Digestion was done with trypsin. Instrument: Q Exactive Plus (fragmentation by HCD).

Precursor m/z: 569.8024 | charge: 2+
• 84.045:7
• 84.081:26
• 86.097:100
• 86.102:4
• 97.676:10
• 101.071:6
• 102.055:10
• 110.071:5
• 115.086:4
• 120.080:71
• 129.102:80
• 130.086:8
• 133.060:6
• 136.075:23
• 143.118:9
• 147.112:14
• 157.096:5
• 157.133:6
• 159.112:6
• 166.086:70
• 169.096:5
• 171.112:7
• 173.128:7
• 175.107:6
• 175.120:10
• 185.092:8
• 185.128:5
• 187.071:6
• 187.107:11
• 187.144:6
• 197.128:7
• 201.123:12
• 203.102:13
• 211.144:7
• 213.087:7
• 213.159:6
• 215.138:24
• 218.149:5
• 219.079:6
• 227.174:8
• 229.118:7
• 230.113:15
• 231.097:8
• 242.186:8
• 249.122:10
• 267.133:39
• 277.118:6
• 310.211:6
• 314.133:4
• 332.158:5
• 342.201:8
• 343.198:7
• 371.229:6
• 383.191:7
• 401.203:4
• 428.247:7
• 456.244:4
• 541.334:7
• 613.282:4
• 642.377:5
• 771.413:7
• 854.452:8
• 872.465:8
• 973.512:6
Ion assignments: 166.086 y1, 267.133 y2, 242.186 b2, 371.229 b3, 428.247 b4, 541.334 b5, 642.377 b6, 771.413 b7, 872.465 b8, 973.512 b9, 249.122 y2-H2O, 854.452 b8-H2O, 143.118 GL-CO internal, 171.112 GL internal, 175.107 TT-CO internal, 185.092 TT-H2O internal, 187.071 EG internal, 187.144 LT-CO internal, 197.128 LT-H2O internal, 203.102 TT internal, 213.087 TE-H2O internal, 215.138 LT internal, 231.097 TE internal, 401.203 EGLT internal, 84.045 Imm-E-H2O, 84.081 Imm-K-NH3, 86.097 Imm-L/I, 102.055 Imm-E, 120.080 Imm-F
Best hit: IKEGLTETTF
Match confidence: confident
Modifications: none
Monoisotopic mass: 1137.5918 Da
Intensity explained: 60%
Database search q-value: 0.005
Observed mass: 1137.590 Da
Cleavage: one end was not made by the enzyme